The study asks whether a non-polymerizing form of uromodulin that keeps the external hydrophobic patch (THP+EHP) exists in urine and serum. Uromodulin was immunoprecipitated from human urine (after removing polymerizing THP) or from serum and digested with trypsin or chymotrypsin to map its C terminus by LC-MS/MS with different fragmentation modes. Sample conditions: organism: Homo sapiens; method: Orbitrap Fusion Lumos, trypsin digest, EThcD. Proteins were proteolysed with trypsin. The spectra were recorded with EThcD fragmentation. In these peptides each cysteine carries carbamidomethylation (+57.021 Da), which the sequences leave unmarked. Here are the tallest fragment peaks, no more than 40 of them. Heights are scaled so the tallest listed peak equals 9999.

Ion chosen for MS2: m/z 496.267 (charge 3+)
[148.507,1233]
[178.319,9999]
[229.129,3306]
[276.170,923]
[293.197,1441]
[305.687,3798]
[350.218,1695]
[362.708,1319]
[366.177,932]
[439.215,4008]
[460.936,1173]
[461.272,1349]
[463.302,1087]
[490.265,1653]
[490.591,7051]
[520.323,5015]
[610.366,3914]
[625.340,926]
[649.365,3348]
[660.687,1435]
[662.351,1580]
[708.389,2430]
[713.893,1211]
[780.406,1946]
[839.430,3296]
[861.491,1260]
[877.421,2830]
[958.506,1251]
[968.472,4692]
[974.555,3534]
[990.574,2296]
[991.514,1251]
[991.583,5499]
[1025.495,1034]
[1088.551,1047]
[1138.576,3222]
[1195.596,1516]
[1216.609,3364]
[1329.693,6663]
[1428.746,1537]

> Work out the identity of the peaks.
y5 (610.366); y5(2+) (305.687); y6(2+) +N (362.708); z6 (708.389); z7 +M (839.430); z8 +E (968.472); z9 +G (1025.495); z10 +L (1138.576); z11 +G (1195.596); z12(2+) +K (662.351); b2 +FK (276.170); b8 (877.421); b8(2+) (439.215); c2 +FK (293.197); c3 +G (350.218); c4 +L (463.302); c5 +G (520.323); c6 +E (649.365); c7 +M (780.406); c10 +NPP (1088.551); c11 +Q (1216.609); c12 +L (1329.693); precursor-H2O(3+) (490.265); precursor-NH3(3+) (490.591)

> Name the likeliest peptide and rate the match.
FKGLGEMNPPQLR
Probability: 99%

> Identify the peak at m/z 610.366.
The m/z 610.366 peak is y5, meaning the last 5 residues (PPQLR), charge 1+.

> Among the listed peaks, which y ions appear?
y5 and y6.